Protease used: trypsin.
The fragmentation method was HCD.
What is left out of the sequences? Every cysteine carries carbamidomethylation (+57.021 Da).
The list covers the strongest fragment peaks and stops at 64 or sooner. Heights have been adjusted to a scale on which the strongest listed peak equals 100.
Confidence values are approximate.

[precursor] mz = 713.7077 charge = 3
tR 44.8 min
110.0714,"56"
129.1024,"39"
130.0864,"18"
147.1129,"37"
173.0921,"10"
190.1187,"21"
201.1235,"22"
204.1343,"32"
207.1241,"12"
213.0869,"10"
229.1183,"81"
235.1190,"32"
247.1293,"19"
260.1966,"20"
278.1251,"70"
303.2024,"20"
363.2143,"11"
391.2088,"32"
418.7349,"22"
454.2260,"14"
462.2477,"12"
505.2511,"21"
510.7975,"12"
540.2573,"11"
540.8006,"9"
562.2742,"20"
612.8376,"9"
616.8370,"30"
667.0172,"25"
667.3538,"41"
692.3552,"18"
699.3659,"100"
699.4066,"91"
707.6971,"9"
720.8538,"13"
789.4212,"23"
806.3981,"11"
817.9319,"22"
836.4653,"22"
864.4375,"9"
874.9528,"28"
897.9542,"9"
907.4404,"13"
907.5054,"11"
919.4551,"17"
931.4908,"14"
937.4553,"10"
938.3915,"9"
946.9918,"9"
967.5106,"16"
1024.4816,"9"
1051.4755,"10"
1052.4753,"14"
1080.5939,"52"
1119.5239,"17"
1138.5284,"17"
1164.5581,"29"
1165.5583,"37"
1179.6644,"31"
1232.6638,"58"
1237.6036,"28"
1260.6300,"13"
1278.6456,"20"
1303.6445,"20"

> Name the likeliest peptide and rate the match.
(carb)-PHINGPFTPDLAHPVAEVGK - 99%

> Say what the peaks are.
imm. H (110.0714) | y1-H2O (129.1024) | y1-NH3 (130.0864) | y1 (147.1129) | DL-CO internal (201.1235) | y2 (204.1343) | HP-CO internal (207.1241) | PD internal (213.0869) | DL internal (229.1183) | HP internal (235.1190) | b2 (278.1251) | y3 (303.2024) | a3 (363.2143) | b3 (391.2088) | y8++ (418.7349) | b8++ (454.2260) | b4 (505.2511) | y10++ (510.7975) | b5 (562.2742) | y12++ (616.8370) | y19+++ (667.0172) | y13++ (667.3538) | y7 (699.4066) | p-H2O+++ (707.6971) | b13++ (720.8538) | y15++ (789.4212) | b7 (806.3981) | y16++ (817.9319) | y8 (836.4653) | y17++ (874.9528) | b8 (907.4404) | y9 (907.5054) | y18++ (931.4908) | b10 (1119.5239) | y12 (1232.6638) | b12 (1303.6445)